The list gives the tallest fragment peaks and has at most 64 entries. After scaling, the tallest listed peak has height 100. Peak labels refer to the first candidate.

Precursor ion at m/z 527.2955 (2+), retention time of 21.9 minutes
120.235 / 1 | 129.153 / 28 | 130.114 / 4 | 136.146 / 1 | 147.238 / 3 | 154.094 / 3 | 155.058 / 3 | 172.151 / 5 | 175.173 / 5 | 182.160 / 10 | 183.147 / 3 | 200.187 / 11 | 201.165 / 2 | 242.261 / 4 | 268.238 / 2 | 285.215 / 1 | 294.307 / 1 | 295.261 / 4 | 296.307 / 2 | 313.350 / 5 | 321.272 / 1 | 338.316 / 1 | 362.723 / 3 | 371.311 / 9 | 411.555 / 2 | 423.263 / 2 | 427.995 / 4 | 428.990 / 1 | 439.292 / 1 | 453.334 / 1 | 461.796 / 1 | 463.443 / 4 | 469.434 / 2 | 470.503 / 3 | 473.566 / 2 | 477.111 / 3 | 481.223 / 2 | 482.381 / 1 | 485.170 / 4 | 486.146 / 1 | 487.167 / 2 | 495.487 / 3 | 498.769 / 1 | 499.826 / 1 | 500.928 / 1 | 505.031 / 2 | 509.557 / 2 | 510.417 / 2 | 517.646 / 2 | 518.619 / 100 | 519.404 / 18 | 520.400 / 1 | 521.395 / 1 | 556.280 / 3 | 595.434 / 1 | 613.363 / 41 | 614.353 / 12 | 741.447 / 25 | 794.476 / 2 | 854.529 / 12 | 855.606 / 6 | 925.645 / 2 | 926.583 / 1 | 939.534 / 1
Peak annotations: 556.280 = y4
Possible identities:
- QAIKGAFYR 0.60
- other 0.40
Measured neutral mass: 1052.576 Da

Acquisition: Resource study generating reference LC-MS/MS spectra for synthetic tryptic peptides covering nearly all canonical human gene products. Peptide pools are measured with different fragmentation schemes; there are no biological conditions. Sample conditions: run type: standard. Peptide fragmentation: HCD. Sample: chemically synthesised peptides.